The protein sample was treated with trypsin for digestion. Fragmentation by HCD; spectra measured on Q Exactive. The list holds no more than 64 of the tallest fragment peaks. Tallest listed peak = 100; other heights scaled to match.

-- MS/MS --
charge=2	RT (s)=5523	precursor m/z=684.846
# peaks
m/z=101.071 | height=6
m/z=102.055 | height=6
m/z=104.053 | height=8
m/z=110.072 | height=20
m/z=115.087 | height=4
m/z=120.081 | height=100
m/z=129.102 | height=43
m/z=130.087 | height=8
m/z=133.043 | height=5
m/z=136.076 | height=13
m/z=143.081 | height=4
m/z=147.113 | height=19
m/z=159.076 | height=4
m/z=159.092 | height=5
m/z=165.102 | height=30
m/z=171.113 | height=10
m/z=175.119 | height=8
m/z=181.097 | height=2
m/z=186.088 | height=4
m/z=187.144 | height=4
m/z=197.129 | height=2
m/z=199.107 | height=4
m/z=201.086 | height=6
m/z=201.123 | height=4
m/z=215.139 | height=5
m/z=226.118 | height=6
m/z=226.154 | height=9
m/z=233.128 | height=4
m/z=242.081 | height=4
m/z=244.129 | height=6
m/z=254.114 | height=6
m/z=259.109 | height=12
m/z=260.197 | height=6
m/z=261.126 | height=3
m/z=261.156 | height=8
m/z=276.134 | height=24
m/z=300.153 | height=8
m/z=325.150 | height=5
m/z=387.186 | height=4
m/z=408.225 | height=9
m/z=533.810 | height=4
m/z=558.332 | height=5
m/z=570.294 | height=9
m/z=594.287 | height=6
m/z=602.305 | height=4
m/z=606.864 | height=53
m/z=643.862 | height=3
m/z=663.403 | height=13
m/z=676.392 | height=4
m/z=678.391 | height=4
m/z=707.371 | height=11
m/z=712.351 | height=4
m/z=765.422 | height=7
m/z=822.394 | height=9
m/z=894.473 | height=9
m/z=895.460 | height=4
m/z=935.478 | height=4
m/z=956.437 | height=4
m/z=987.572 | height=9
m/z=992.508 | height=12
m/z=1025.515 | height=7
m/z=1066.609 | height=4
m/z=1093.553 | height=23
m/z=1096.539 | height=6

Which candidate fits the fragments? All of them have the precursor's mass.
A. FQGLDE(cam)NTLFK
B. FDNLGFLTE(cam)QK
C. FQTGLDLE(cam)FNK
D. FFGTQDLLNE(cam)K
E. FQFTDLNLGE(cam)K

C, sequence FQTGLDLE(cam)FNK. Count the b and y ions that match: 3 for A, 1 for B, 10 for C, 1 for D and 3 for E.

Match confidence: 0.90
Peak annotations:
101.071	imm Q
120.081	imm F
129.102	y1-H2O
130.087	y1-NH3
147.113	y1
244.129	y2-NH3
259.109	b2-NH3
261.156	y2
276.134	b2
387.186	internal-TGLD
408.225	y3
594.287	y4
602.305	y10-H2O++
707.371	y5
822.394	y6
935.478	y7
992.508	y8
1093.553	y9